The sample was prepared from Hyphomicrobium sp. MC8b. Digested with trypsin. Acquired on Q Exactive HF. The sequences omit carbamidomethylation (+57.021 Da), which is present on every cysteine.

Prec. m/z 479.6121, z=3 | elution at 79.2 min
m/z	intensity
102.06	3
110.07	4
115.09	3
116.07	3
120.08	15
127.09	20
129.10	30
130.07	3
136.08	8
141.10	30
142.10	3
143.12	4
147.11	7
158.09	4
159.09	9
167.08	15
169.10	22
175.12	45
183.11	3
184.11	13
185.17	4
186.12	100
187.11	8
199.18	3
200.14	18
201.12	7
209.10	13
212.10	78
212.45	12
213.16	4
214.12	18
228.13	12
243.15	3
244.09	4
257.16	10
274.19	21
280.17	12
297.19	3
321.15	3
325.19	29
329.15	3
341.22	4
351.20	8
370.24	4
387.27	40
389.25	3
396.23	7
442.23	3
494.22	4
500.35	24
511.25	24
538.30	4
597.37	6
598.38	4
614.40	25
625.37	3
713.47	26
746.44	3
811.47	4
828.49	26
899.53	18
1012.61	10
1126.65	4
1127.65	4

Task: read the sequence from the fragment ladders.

The precursor sits at m/z 479.6121 with charge 3+, so the neutral mass is 1435.814 Da.

We read the y series from the C-terminus, starting from water plus a proton (19.018):
y1 175.12: +156.10 = R
y2 274.19: +99.07 = V
y3 387.27: +113.08 = L/I
y4 500.35: +113.08 = L/I
y5 614.40: +114.05 = N
y6 713.47: +99.07 = V
y7 828.49: +115.02 = D
y8 899.53: +71.04 = A
y9 1012.61: +113.08 = L/I
y10 1126.65: +114.04 = N
What remains between the final y ion and the whole peptide (MH+)? 310.17 = a gap that this step does not resolve

b ladder as read from the N-terminus, with a proton (1.007) as the base:
b2 214.12: +213.11 = a gap (could be G + R, or N + V, in either order)
b ion 538.30: +324.18 = a gap that this step does not resolve

Across the two ladders, b 214.12 to the complement of y 1126.65: 97.06 = P

Sequence with mass gaps: [213.11 Da]PNLADVNLLVR. L is written for L/I.

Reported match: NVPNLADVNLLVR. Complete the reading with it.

Gap 213.11 -> NV (213.111)
Calculated mass 1435.815 Da; observed 1435.814 Da.

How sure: confident
Peaks accounted for: 175.12 [y1], 274.19 [y2], 387.27 [y3], 500.35 [y4], 614.40 [y5], 713.47 [y6], 828.49 [y7], 899.53 [y8], 1012.61 [y9], 1126.65 [y10], 214.12 [b2], 538.30 [b5], 158.09 [y1-NH3], 257.16 [y2-NH3], 370.24 [y3-NH3], 597.37 [y5-NH3], 811.47 [y7-NH3], 186.12 [a2], 184.11 [internal-PN-CO], 185.17 [internal-LV-CO], 200.14 [internal-NL-CO], 212.10 [internal-PN], 213.16 [internal-LV], 228.13 [internal-NL], 325.19 [internal-PNL], 329.15 [internal-DVN], 341.22 [internal-NLL], 396.23 [internal-PNLA], 442.23 [internal-DVNL], 511.25 [internal-PNLAD], 1127.65 [y10 isotope]